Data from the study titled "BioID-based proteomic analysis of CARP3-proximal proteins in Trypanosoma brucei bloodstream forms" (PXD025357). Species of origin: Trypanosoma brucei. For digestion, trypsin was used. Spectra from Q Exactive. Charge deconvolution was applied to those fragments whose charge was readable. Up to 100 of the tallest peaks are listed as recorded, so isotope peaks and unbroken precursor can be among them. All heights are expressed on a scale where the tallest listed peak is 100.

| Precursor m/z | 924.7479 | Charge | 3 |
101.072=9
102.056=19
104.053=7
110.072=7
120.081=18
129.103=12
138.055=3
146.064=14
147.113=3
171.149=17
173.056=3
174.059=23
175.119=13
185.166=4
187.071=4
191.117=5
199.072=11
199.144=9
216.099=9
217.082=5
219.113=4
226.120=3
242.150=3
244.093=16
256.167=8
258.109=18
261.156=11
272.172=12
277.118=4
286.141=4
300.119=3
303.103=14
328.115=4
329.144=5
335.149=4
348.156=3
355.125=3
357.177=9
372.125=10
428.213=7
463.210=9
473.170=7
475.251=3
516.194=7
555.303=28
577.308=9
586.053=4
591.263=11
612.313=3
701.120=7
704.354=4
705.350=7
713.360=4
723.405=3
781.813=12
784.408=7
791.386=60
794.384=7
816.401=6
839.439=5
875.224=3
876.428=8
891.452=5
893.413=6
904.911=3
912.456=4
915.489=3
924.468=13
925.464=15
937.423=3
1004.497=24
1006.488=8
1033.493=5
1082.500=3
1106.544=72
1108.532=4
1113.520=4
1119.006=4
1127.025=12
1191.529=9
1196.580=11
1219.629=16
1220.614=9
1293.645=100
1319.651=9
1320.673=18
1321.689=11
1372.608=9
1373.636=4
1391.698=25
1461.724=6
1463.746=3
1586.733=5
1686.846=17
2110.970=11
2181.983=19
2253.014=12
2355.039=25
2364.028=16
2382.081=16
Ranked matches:
- GDAFEAAGDTNHTLSGDSNQTQPWPR | almost certain, 99%
PTMs: none | Elemental formula: C116H170N36O44 | Theoretical neutral mass: 2771.2172 Da | Precursor mass error: +1.7 ppm | Explained intensity: 24% | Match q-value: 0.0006 | Protein: Flagellar Member 4 (Tb08.6H23.220, Q57U50) | Taxon: Trypanosoma brucei
Explained peaks:
101.072 imm Q
102.056 imm E
110.072 imm H
120.081 imm F
173.056 b2
175.119 y1
216.099 a3
244.093 b3
272.172 y2
329.144 EAAG internal
348.156 AFE internal
555.303 y4
784.408 y6
912.456 y7
1082.500 y20-H2O^2
1113.520 y9
1127.025 y21^2
1191.529 y22^2
1372.608 y12
1586.733 y14
2110.970 y19
2181.983 y20
2253.014 y21
2364.028 y22-H2O
2382.081 y22